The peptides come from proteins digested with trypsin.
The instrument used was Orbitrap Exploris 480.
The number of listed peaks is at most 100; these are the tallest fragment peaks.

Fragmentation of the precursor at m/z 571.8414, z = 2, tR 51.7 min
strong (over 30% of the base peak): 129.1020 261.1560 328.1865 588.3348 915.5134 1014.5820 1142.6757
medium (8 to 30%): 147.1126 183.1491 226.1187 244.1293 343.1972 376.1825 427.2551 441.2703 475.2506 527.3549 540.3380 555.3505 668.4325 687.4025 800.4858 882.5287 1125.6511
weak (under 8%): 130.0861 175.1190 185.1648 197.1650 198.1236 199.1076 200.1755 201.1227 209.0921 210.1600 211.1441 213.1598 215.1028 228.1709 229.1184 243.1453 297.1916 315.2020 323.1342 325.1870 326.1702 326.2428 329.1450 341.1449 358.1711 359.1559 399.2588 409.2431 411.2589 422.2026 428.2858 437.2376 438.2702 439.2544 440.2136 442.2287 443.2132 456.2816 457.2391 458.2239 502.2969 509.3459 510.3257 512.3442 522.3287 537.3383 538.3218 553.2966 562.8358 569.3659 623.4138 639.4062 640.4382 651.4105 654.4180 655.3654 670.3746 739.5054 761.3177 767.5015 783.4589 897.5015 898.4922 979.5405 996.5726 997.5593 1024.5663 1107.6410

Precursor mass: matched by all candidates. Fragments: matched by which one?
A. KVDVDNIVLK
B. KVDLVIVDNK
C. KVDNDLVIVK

Answer B: KVDLVIVDNK. Match counts for b and y ions: 7 for A, 17 for B and 9 for C.

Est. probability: 99%
Ion assignments: 129.10 (y1-H2O); 915.51 (y8); 1142.68 (precursor); 261.16 (y2); 1014.58 (y9); 328.19 (int VDL); 588.33 (y5); 475.25 (y4); 687.40 (y6); 555.35 (b5); 376.18 (y3); 668.43 (b6); 882.53 (b8); 441.27 (int DLVI); 527.35 (a5); 800.49 (y7); 427.26 (int VDLV); 147.11 (y1); 343.20 (b3); 244.13 (y2-NH3); 767.50 (b7); 428.29 (a4); 456.28 (b4); 130.09 (y1-NH3); 229.12 (int DL); 213.16 (int LV); 359.16 (y3-NH3); 640.44 (a6); 228.17 (b2); 997.56 (y9-NH3); 458.22 (y4-NH3); 898.49 (y8-NH3); 200.18 (a2); 325.19 (b3-H2O); 439.25 (b4-NH3); 211.14 (b2-NH3); 326.17 (b3-NH3); 185.16 (int LV-CO); 538.32 (b5-NH3); 210.16 (b2-H2O); 996.57 (b9); 243.15 (y2-H2O); 651.41 (b6-NH3); 326.24 (int LVI); 537.34 (b5-H2O); 897.50 (y8-H2O); 783.46 (y7-NH3); 670.37 (y6-NH3); 438.27 (b4-H2O); 215.10 (int VD); 739.51 (a7); 442.23 (int IVDN); 329.15 (int VDN); 315.20 (a3); 457.24 (y4-H2O); 979.54 (b9-NH3); 201.12 (int DL-CO); 358.17 (y3-H2O); 562.84 (precursor-H2O^2+)